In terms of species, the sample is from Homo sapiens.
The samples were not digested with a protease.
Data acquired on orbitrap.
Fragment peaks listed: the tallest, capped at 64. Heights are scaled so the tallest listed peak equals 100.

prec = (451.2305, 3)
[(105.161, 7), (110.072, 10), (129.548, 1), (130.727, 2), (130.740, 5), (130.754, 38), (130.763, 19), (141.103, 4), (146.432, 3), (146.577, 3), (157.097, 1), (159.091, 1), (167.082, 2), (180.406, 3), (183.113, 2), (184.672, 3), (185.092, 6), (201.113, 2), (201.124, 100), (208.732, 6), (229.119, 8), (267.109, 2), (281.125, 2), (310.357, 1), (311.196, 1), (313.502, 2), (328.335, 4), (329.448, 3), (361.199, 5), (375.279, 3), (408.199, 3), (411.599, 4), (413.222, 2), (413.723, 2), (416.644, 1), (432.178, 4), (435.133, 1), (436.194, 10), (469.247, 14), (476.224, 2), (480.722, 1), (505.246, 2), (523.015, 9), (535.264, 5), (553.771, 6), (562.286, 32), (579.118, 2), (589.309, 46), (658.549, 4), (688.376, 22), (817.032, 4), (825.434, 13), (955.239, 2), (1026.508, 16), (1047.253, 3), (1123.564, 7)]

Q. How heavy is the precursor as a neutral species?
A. Neutral mass: 1350.670 Da; formula: (m/z − 1.00728) × 3.

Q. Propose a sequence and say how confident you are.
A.
#1 DLPSNHVIDRW - 0.99

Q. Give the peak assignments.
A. 110.072 H immonium; 157.097 int PS-CO; 159.091 W immonium; 167.082 int PS-H2O; 185.092 int PS; 201.124 a2; 229.119 b2; 361.199 y2; 413.222 y6²⁺; 436.194 int PSNH; 476.224 y3; 505.246 y8-NH3²⁺; 535.264 int PSNHV; 553.771 y9-NH3²⁺; 562.286 y9²⁺; 589.309 y4; 688.376 y5; 825.434 y6; 1026.508 y8; 1123.564 y9

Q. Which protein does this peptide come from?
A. Protein arginine N-methyltransferase 5 (PRMT5, O14744), residues 211 to 221.

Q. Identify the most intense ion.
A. The identity of the m/z 201.124 peak is a2: the first 2 residues (DL), charge 1+, minus CO.

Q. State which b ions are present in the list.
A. b2.

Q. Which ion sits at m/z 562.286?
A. m/z 562.286 is y9²⁺: the last 9 residues (PSNHVIDRW), charge 2+.